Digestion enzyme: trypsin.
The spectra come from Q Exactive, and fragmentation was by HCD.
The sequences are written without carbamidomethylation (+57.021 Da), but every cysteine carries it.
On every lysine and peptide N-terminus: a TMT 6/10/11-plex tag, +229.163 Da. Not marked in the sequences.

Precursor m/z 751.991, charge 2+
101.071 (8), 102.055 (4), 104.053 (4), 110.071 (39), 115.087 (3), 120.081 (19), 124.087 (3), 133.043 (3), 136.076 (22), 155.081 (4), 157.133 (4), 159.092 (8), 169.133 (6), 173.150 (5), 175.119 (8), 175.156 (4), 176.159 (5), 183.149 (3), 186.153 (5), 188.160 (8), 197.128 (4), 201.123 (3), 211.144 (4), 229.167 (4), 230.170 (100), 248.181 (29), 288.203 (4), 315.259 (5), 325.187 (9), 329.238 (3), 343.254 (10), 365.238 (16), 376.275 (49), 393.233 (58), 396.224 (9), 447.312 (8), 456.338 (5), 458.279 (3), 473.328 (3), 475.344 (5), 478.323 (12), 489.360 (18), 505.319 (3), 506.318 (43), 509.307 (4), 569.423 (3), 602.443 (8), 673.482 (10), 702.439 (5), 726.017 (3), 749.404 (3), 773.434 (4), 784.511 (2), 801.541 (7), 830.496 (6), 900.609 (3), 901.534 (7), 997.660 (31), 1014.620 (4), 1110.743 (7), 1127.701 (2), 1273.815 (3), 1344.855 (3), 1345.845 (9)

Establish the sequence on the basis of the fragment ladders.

Converting the precursor at m/z 751.991 (2+) to neutral mass gives 1501.967 Da.

The y-ion series, read from the C-terminus, with a start of 19.018 (water plus a proton):
y1 376.275: +357.257 = K(+229.16)
y2 489.360: +113.085 = L/I
y3 602.443: +113.083 = L/I
y4 673.482: +71.039 = A
y5 801.541: +128.059 = Q
y6 900.609: +99.068 = V
y7 997.660: +97.051 = P
y8 1110.743: +113.083 = L/I
End of the y ladder to MH+: 392.23 = Y with the terminal +229.16

Series: b; read from: N-terminus; start: a proton (1.007):
b1 393.233: +392.226 = Y with the terminal +229.16
b2 506.318: +113.085 = L/I
b4 702.439: +196.121 = a gap consistent with P + V
b5 830.496: +128.057 = Q
b6 901.534: +71.038 = A
b7 1014.620: +113.086 = L/I
b8 1127.701: +113.081 = L/I
Last b ion to MH+ minus water: 357.26 = K(+229.16)

Peptide matched to the spectrum: YLPVQAILK, computed mass 1501.964 Da. Caveat: nothing in these steps tells L from I.

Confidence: almost certain
Marked peaks: 101.071 (immonium Q); 136.076 (immonium Y); 169.133 (internal PV-CO); 183.149 (internal LP-CO); 197.128 (internal PV); 211.144 (internal LP); 230.170 (whole tag); 325.187 (internal PVQ); 365.238 (a1); 376.275 (y1); 393.233 (b1); 396.224 (internal PVQA); 478.323 (a2); 489.360 (y2); 506.318 (b2); 509.307 (internal PVQAI); 602.443 (y3); 673.482 (y4); 702.439 (b4); 784.511 (y5-NH3); 801.541 (y5); 830.496 (b5); 900.609 (y6); 901.534 (b6); 997.660 (y7); 1014.620 (b7); 1110.743 (y8); 1127.701 (b8)